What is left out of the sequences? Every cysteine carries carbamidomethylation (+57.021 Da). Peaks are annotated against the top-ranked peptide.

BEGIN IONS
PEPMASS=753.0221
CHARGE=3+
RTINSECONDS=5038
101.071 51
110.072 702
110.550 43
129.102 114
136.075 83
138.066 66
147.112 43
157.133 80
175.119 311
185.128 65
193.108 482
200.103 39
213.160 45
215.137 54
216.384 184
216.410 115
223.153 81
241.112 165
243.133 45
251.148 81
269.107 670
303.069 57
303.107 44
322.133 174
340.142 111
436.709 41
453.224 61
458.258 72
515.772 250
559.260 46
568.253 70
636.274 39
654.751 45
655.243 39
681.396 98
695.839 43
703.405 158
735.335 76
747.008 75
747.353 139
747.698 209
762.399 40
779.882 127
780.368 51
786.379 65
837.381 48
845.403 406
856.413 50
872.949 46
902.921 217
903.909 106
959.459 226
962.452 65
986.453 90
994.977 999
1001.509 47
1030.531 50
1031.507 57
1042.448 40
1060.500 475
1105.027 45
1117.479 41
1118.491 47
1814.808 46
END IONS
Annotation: y1 at 175.119, y8 at 1030.531, y8^2 at 515.772, y13^2 at 779.882, y14^2 at 845.403, y15^2 at 902.921, y16^2 at 959.459, y17^2 at 994.977, y18^2 at 1060.500, b2 at 269.107, b3 at 340.142, b4 at 453.224, b5 at 568.253, y17-NH3^2 at 986.453, b3-H2O at 322.133, a2 at 241.112, parent-H2O^3 at 747.008, parent-NH3^3 at 747.353, int AL-CO at 157.133, int AL at 185.128, int EI-CO at 215.137, int EI at 243.133, immonium Q at 101.071, immonium H at 110.072
Call: HMALDMGNEIDTQNRQIDR
Certainty: 90%
PTMs: none
Molecular formula: C90H149N31O33S2
Mass error: +3.1 ppm
Intensity explained: 64%
Bond coverage: 8 of 18
Source protein: Synaptosomal-associated protein 25 (SNAP25, P60880)
Residues: 162-180
Species: Homo sapiens
Observed mass: 2256.044 Da
Residues the ladder does not order: G7-D11, T12-D18

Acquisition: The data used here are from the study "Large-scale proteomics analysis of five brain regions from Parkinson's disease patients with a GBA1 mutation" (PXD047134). organism=Homo sapiens. Peptides were generated by digestion with trypsin. Instrument: Q Exactive HF, HCD.